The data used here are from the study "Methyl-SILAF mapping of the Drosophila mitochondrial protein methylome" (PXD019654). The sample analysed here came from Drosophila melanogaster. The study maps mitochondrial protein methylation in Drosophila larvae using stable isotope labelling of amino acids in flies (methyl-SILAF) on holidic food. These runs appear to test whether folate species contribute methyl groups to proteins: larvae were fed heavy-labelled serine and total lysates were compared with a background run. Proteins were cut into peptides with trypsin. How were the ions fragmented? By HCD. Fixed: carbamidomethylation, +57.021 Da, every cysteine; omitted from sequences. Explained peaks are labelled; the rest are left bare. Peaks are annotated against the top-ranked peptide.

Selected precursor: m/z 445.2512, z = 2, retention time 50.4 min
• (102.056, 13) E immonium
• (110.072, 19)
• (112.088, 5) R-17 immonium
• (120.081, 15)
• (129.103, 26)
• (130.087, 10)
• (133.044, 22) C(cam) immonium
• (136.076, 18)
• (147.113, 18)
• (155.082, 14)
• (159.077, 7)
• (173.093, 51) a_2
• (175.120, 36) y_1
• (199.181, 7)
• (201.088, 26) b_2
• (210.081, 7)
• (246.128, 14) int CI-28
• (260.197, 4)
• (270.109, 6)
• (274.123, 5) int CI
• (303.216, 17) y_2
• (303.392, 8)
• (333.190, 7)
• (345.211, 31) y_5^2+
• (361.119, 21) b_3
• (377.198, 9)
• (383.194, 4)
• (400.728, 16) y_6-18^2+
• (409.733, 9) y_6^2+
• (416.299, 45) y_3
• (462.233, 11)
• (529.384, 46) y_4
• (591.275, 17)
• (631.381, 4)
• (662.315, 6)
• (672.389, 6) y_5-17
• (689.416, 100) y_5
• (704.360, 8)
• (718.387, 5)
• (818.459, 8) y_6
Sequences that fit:
* AECILKR, probability 0.99
Calculated monoisotopic mass: 888.4851 Da | Intensity explained: 67% | Bond coverage: 6 of 6 | Order not shown by the fragments: none
Likely co-fragmented peptide: ADLEETGR, charge 2, m/z 445.72; its peaks: 333.19 y_3, 462.23 y_4, 591.28 y_5, 704.36 y_6